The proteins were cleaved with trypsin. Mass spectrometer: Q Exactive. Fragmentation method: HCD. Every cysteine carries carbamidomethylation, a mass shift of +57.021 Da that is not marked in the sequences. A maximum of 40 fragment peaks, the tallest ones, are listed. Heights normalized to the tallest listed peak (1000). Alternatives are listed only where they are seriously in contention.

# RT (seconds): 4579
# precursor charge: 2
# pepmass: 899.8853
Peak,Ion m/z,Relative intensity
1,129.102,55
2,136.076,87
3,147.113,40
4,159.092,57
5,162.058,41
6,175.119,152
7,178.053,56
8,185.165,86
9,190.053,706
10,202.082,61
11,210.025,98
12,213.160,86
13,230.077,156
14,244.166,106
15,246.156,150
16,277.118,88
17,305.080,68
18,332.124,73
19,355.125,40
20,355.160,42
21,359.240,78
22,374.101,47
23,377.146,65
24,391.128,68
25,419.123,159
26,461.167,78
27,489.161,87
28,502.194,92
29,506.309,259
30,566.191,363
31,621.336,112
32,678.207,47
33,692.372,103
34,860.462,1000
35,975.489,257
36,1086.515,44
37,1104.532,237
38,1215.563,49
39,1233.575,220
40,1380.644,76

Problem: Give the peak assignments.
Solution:
  175.119 y1+ +R
  246.156 y2+ +A
  359.240 y3+ +L
  506.309 y4+ +F
  621.336 y5+ +D
  692.372 y6+ +A
  860.462 y8+ +PA
  975.489 y9+ +D
  1104.532 y10+ +E
  1233.575 y11+ +E
  1380.644 y12+ +F
  190.053 b1+ +[Acetyl]-M[Oxidation]
  305.080 b2+ +D
  419.123 b3+ +N
  566.191 b4+ +F
  1086.515 y10-H2O+
  1215.563 y11-H2O+
  355.125 b3-CH4SO+
  502.194 b4-CH4SO+
  678.207 b5-NH3+
  162.058 a1+
  391.128 a3+
  202.082 int DN-CO
  230.077 int DN
  277.118 int FE
  355.160 int DPAA
  377.146 int DNF

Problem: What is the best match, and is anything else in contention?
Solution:
1. [Acetyl]-M[Oxidation]DNFEEDPAADFLAR (prob. 99%)

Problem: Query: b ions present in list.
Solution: b1, b2, b3 and b4.

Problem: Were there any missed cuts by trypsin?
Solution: Missed cleavages: none.